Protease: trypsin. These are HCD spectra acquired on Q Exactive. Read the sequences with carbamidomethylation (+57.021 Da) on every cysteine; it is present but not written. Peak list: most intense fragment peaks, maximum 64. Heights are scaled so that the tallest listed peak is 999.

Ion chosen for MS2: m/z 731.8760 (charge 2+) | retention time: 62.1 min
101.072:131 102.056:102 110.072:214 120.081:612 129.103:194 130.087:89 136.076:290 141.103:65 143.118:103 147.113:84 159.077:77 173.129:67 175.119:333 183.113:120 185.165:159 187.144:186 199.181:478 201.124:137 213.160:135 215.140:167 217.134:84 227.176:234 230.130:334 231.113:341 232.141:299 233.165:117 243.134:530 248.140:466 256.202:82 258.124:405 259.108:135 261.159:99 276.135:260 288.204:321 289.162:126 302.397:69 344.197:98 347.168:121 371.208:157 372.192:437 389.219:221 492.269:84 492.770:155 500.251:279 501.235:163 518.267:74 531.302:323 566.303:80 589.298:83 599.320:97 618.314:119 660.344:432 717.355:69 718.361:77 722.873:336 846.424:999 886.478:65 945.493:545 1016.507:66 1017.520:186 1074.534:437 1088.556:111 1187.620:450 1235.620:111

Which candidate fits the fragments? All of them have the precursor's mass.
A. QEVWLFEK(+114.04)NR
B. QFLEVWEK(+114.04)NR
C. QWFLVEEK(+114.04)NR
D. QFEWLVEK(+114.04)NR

Choose B, QFLEVWEK(+114.04)NR.

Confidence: confident, 99%
Annotation:
m/z 101.07: a(1)+
m/z 102.06: imm E
m/z 120.08: imm F
m/z 175.12: y(1)+
m/z 215.14: internal LE-CO
m/z 233.17: internal FL-CO
m/z 243.13: internal LE
m/z 248.14: a(2)+
m/z 258.12: b(2)-H2O+
m/z 259.11: b(2)-NH3+
m/z 261.16: internal FL
m/z 276.14: b(2)+
m/z 289.16: y(2)+
m/z 371.21: b(3)-H2O+
m/z 372.19: b(3)-NH3+
m/z 389.22: b(3)+
m/z 500.25: b(4)-H2O+
m/z 501.24: b(4)-NH3+
m/z 518.27: b(4)+
m/z 531.30: y(3)+
m/z 599.32: b(5)-H2O+
m/z 660.34: y(4)+
m/z 722.87: precursor-H2O++
m/z 846.42: y(5)+
m/z 945.49: y(6)+
m/z 1074.53: y(7)+
m/z 1187.62: y(8)+